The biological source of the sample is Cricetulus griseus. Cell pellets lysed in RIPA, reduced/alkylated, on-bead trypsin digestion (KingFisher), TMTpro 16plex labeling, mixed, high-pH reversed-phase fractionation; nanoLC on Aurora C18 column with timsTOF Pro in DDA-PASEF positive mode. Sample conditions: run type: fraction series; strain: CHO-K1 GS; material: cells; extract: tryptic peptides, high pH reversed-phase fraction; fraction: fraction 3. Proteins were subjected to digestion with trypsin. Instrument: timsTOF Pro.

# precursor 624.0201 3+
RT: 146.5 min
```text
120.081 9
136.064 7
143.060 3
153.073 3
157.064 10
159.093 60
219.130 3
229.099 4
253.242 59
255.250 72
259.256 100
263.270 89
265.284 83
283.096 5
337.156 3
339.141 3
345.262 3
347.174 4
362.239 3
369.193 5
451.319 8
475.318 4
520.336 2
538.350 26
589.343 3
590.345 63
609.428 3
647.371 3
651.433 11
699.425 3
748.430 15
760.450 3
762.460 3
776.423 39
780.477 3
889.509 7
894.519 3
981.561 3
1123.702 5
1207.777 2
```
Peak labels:
- y1, 451.32
- y2, 538.35
- y3, 651.43
- y4, 780.48
- y5, 894.52
- b1, 362.24
- b2, 475.32
- b3, 590.35
- b4, 776.42
- b5, 889.51
- y2-18, 520.34
- y4-18, 762.46
- a4, 748.43
- imm(W), 159.09
Potential peptides:
1) [+304.2071]-GLDWLSNELSK[+304.2071] - 0.99
Mods: a TMTpro tag on the N-terminus and a TMTpro tag on K11 | Monoisotopic mass: 1869.0493 Da | Precursor error: -5.8 ppm | Backbone bonds with an ion: 10 of 10 | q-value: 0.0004 | Protein match: ADP-ribosylation factor (Arf4, G3GUS2) | Taxon: Cricetulus griseus | Observed mass: 1869.038 Da | Cleavage: one end was not made by the enzyme